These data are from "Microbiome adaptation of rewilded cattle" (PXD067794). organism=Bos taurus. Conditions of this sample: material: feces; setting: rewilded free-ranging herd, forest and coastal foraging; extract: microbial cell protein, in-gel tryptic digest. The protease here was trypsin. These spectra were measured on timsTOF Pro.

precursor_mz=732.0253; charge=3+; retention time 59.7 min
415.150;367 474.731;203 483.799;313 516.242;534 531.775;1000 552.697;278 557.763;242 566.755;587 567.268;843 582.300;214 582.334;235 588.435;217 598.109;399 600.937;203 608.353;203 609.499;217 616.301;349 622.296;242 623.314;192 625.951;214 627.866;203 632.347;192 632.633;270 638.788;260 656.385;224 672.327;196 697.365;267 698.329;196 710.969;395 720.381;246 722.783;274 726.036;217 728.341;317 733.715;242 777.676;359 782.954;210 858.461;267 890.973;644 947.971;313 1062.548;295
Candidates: {"SPDDPSRYITPDELANLYK": 0.90}
Mods: none; Elemental formula: C97H148N24O34; Monoisotopic mass: 2193.0590 Da; Share of listed intensity explained: 27%; Cleavages seen: 5 of 18; Protein's organism: Bos taurus; Order taken from the database: S1-D3, P5-R7, Y8-I9, P11-K19
Peak assignments:
y9: 1062.548
y9^2: 531.775
y10^2: 582.300
y12^2: 720.381
y16^2: 947.971
b4: 415.150
b9^2: 516.242
y8-NH3^2: 474.731
b10-H2O^2: 557.763